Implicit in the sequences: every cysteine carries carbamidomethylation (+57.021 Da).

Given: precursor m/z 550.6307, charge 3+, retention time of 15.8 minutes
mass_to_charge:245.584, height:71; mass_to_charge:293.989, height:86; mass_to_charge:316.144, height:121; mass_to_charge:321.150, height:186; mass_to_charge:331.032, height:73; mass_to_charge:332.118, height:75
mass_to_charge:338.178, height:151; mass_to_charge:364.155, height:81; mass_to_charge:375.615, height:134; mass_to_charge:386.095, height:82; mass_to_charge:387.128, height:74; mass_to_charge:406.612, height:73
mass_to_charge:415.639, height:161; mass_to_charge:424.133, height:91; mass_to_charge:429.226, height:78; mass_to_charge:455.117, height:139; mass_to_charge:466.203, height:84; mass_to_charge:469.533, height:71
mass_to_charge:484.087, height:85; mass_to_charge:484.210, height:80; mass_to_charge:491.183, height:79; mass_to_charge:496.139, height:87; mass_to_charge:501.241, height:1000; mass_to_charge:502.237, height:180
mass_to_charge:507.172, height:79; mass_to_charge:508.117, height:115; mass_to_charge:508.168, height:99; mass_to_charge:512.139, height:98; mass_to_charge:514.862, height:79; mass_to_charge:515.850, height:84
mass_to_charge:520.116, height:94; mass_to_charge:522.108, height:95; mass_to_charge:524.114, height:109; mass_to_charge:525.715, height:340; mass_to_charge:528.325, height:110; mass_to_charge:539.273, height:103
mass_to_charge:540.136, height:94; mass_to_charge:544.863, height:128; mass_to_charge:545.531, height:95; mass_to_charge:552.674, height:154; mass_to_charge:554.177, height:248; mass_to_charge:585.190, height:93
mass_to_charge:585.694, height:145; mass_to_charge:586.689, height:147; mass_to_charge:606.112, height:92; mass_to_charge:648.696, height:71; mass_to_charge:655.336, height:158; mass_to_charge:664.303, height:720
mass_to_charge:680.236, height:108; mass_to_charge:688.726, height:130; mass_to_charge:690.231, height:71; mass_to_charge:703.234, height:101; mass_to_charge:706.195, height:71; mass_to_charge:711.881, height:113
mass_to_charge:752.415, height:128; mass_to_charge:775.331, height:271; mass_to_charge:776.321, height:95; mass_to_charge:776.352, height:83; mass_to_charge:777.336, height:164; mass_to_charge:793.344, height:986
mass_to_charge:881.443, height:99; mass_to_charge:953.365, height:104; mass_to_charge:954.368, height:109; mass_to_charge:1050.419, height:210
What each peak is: {"528.325": "y(4)", "539.273": "b(5)-H2O", "655.336": "y(11)(2+)", "711.881": "y(12)(2+)", "752.415": "y(6)", "881.443": "y(7)"}
Peptide: QVLSEVIESHRPQK (probable, 90%)
Precursor mass error: -11.7 ppm | Matched intensity: 7% | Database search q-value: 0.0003 | Precursor neutral mass: 1648.870 Da | Order taken from the database: Q1-V2, S4-I7, S9-H10, R11-K14

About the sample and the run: Recorded for this sample: organism: Macaca fascicularis; material: sperm. Proteolytic enzyme: trypsin. Note that the instrument was timsTOF Pro.